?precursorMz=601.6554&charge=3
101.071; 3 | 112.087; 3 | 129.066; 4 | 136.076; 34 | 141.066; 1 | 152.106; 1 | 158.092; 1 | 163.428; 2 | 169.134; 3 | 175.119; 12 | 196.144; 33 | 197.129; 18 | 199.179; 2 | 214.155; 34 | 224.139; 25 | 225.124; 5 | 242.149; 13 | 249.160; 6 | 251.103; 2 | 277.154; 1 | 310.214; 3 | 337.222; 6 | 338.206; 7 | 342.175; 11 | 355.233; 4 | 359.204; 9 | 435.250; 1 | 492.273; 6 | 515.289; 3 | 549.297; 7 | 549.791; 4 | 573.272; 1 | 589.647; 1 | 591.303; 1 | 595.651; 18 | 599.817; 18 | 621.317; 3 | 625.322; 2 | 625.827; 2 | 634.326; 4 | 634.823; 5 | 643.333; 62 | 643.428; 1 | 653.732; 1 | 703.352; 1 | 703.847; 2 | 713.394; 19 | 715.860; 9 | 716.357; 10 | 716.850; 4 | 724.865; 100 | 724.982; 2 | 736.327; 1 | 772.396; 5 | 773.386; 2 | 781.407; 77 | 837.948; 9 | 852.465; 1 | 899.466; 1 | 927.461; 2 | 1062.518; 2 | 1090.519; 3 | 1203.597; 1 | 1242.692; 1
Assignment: QLIYSTNNRPTGVPSR [firm]
Calculated monoisotopic mass: 1801.9435 Da
Error: +0.5 ppm
Explained intensity: 87%
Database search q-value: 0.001
Order not fixed by the main ion series: P10-T11, G12-V13, P14-S15
Annotation: y1+ at 175.119, y3+ at 359.204, y5+ at 515.289, y7+ at 713.394, y8++ at 435.250, y9++ at 492.273, y10++ at 549.297, y11++ at 599.817, y12++ at 643.333, y13++ at 724.865, y14++ at 781.407, y15++ at 837.948, b2+ at 242.149, b3+ at 355.233, y1-NH3+ at 158.092, y3-NH3+ at 342.175, y8-NH3+ at 852.465, y11-NH3++ at 591.303, y12-H2O++ at 634.326, y12-NH3++ at 634.823, y13-H2O++ at 715.860, y13-NH3++ at 716.357, y14-H2O++ at 772.396, b2-H2O+ at 224.139, b2-NH3+ at 225.124, b3-H2O+ at 337.222, b3-NH3+ at 338.206, a1+ at 101.071, a2+ at 214.155, p-H2O+++ at 595.651, internal VP-CO at 169.134, internal VP at 197.129, internal IY-CO at 249.160, internal YS at 251.103, internal IY at 277.154, imm R-NH3 at 112.087, imm Y at 136.076

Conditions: The sample comes from Sus scrofa domesticus. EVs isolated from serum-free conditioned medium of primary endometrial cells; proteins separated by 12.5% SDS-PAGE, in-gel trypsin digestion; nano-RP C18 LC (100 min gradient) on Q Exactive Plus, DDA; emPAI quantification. Sample details: strain: primary endometrial cells; material: extracellular vesicles from cell culture medium; medium: DMEM without fetal bovine serum. Proteins were digested with trypsin.